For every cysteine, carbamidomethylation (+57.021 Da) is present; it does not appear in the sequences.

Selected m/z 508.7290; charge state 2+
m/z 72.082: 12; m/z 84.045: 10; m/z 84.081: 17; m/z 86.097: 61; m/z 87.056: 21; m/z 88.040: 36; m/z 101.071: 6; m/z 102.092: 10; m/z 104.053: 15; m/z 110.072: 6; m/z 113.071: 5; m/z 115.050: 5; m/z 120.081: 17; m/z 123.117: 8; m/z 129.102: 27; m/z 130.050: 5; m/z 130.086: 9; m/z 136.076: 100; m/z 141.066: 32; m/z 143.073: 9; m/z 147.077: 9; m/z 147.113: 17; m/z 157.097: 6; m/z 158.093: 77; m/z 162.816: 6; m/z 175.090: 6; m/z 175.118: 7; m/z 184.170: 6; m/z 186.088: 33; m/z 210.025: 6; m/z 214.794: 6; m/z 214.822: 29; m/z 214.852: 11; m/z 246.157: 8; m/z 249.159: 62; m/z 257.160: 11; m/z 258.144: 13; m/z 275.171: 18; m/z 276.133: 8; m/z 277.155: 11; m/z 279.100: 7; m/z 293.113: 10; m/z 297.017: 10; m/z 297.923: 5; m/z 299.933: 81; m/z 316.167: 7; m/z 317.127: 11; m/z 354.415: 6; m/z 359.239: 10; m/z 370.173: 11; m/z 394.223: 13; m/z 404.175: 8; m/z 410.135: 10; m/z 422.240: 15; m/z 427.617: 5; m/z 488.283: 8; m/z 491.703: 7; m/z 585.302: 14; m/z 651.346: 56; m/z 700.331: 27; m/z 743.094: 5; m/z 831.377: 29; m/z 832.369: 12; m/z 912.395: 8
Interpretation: NAMDYFQK, probability 99%
Mods: none; Elemental formula: C45H65N11O14S; Monoisotopic mass: 1015.4433 Da; Protein match: Exodeoxyribonuclease 1 (EXO1, P39875); Organism: Saccharomyces cerevisiae
Fragment assignments: immonium Q-NH3 at 84.045; immonium K-NH3 at 84.081; a1 at 87.056; immonium D at 88.040; immonium Q at 101.071; immonium M at 104.053; immonium F at 120.081; y1-H2O at 129.102; y1-NH3 at 130.086; immonium Y at 136.076; y1 at 147.113; a2 at 158.093; b2 at 186.088; y2-H2O at 257.160; y2-NH3 at 258.144; y2 at 275.171; b3 at 317.127; y3 at 422.240; y4 at 585.302; y5 at 700.331; y6 at 831.377

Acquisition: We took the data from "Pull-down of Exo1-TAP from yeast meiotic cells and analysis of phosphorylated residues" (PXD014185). This one is from Saccharomyces cerevisiae. Enzymatic digestion was performed using trypsin. Spectra were acquired by HCD fragmentation; the instrument was Q Exactive HF-X.